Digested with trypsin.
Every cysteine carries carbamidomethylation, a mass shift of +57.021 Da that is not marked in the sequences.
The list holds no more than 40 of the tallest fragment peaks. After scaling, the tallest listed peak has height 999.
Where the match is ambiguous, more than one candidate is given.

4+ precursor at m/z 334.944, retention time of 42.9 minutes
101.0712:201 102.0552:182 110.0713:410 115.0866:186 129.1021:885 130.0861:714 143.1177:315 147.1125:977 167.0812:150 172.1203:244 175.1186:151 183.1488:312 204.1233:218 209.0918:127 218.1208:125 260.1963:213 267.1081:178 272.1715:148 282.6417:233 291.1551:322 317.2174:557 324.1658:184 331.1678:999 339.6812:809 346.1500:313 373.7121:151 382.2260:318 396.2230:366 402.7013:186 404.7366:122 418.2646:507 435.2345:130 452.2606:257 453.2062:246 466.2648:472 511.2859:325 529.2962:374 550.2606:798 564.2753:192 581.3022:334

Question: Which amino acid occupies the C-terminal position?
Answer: Lysine, K.

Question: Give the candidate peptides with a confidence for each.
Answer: KSVHEPLQTGIK
Match confidence: 0.99

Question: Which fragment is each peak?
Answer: 147.1125 = y1; 260.1963 = y2; 317.2174 = y3; 418.2646 = y4; 452.2606 = b4; 581.3022 = b5; 291.1551 = b5^2+; 339.6812 = b6^2+; 396.2230 = b7^2+; 129.1021 = y1-H2O; 130.0861 = y1-NH3; 529.2962 = y5-NH3; 435.2345 = b4-NH3; 218.1208 = b4-NH3^2+; 564.2753 = b5-NH3; 282.6417 = b5-NH3^2+; 331.1678 = b6-NH3^2+; 267.1081 = HE internal; 324.1658 = SVH internal; 453.2062 = SVHE internal; 101.0712 = immonium Q; 102.0552 = immonium E; 110.0713 = immonium H

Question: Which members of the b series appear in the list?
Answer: b4, b5, b6 and b7.

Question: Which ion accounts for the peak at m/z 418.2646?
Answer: m/z 418.2646 is y4: the last 4 residues (TGIK), charge 1+.

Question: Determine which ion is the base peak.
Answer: m/z 331.1678 is labelled b6-NH3^2+, which refers to the first 6 residues (KSVHEP), charge 2+ after loss of ammonia.

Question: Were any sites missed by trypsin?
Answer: After K1; 1 in total.